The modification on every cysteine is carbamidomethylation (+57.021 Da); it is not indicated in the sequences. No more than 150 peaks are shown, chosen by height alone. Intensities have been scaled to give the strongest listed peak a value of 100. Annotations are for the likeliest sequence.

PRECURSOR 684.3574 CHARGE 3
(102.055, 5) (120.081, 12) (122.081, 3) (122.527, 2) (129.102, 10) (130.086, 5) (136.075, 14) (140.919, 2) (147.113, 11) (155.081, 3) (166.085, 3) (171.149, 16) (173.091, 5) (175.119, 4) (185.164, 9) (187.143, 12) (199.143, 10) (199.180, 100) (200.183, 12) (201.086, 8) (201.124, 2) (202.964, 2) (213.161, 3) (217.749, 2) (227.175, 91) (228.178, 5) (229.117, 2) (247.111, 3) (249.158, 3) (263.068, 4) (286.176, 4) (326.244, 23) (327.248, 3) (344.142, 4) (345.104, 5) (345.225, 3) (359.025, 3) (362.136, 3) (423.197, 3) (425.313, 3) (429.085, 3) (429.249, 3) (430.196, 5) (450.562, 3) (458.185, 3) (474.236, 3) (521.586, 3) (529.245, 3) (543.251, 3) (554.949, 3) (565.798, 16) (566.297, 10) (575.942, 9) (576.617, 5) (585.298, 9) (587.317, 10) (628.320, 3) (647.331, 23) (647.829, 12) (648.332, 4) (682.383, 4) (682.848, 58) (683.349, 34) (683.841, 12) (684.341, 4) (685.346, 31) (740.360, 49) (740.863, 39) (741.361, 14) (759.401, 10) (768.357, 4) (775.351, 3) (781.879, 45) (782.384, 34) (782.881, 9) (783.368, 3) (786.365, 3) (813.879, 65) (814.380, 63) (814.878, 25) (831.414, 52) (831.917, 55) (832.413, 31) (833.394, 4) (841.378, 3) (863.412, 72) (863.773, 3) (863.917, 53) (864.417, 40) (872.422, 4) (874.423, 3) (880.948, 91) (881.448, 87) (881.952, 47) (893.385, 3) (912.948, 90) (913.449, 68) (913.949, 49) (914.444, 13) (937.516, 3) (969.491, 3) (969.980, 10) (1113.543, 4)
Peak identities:
102.055	immonium E
136.075	immonium Y
171.149	int VV-CO
175.119	y1
185.164	int IV-CO
199.143	int VV
199.180	a2
200.183	a2 iso1
201.124	int VE-CO
213.161	int IV
227.175	b2
228.178	b2 iso1
229.117	int VE
247.111	int VM[Oxidation]
263.068	int M[Oxidation]D
326.244	b3
327.248	b3 iso1
362.136	int VM[Oxidation]D
425.313	b4
429.249	y7 2+
565.798	y10 2+
566.297	y10 2+ iso1
575.942	y15 3+
628.320	y5-NH3
647.331	y11 2+
647.829	y11 2+ iso1
648.332	y11 2+ iso2
740.360	y13 2+
740.863	y13 2+ iso1
741.361	y13 2+ iso2
781.879	y14-CH4SO 2+
782.384	y14-CH4SO 2+ iso1
782.881	y14-CH4SO 2+ iso2
813.879	y14 2+
814.380	y14 2+ iso1
814.878	y14 2+ iso2
831.414	y15-CH4SO 2+
831.917	y15-CH4SO 2+ iso1
832.413	y15-CH4SO 2+ iso2
863.412	y15 2+
863.917	y15 2+ iso1
864.417	y15 2+ iso2
880.948	y16-CH4SO 2+
881.448	y16-CH4SO 2+ iso1
881.952	y16-CH4SO 2+ iso2
912.948	y16 2+
913.449	y16 2+ iso1
913.949	y16 2+ iso2
914.444	y16 2+ iso3
969.491	y17 2+
Proposed sequence: IIVVM[Oxidation]DAYGSELVERGQR
Estimated confidence: 99%
Alternative assignments: nothing close
Species: Homo sapiens | Measured neutral mass: 2050.050 Da | Order taken from the database: D6-A7, G9-E11, L12-Q17

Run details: The biological source of the sample is Homo sapiens. The sample: method: Q Exactive, LC-MS/MS. Digestion enzyme: trypsin. How were the ions fragmented? By HCD.